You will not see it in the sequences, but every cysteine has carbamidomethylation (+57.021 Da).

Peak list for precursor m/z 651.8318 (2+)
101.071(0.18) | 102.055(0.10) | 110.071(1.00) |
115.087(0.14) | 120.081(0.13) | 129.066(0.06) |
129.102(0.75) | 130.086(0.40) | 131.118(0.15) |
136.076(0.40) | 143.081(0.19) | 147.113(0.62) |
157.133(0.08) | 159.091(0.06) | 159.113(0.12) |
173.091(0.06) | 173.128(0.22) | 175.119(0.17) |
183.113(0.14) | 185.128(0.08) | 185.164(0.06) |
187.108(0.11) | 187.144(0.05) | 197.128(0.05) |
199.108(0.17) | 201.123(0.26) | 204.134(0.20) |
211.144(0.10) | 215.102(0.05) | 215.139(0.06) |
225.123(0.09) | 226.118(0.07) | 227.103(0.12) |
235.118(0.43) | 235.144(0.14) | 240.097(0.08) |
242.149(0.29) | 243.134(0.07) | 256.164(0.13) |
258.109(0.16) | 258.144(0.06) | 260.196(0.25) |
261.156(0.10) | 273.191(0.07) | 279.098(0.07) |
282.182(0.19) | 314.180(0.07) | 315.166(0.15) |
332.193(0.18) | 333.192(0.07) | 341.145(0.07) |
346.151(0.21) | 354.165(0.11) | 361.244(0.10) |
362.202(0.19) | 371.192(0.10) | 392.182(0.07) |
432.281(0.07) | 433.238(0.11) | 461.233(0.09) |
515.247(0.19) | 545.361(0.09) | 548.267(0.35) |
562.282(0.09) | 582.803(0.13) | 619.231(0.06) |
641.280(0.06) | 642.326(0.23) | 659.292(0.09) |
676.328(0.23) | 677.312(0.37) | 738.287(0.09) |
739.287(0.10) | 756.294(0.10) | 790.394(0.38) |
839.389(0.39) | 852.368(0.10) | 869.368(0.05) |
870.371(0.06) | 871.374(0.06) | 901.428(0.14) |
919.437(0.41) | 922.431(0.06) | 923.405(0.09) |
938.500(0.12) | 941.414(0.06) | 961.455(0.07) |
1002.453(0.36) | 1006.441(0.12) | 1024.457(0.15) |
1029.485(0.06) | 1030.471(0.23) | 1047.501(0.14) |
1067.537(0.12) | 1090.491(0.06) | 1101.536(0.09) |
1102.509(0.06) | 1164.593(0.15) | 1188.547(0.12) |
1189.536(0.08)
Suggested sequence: AALQELESEQGK (99%)
Modified residues: none; Monoisotopic mass: 1301.6463 Da; Intensity explained: 35%; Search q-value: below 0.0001; Protein: Pericentrin (PCNT, O95613); Position in protein: 2650-2661; Neutral mass: 1301.649 Da
Peaks accounted for:
147.113,y1
204.134,y2
332.193,y3
461.233,y4
548.267,y5
677.312,y6
790.394,y7
919.437,y8
1047.501,y9
143.081,b2
256.164,b3
129.102,y1-H2O
130.086,y1-NH3
187.108,y2-NH3
314.180,y3-H2O
315.166,y3-NH3
901.428,y8-H2O
1029.485,y9-H2O
1030.471,y9-NH3
515.247,y9-H2O^2
115.087,a2
371.192,int LQE
101.071,Imm-Q
102.055,Imm-E

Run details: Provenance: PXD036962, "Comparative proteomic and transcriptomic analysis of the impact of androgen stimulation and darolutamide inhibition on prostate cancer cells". The sample is from Homo sapiens. The sample: strain: VCaP; material: prostate cancer cell line. Protein digestion was performed with trypsin. MS instrument: Q Exactive Plus | fragmentation: HCD.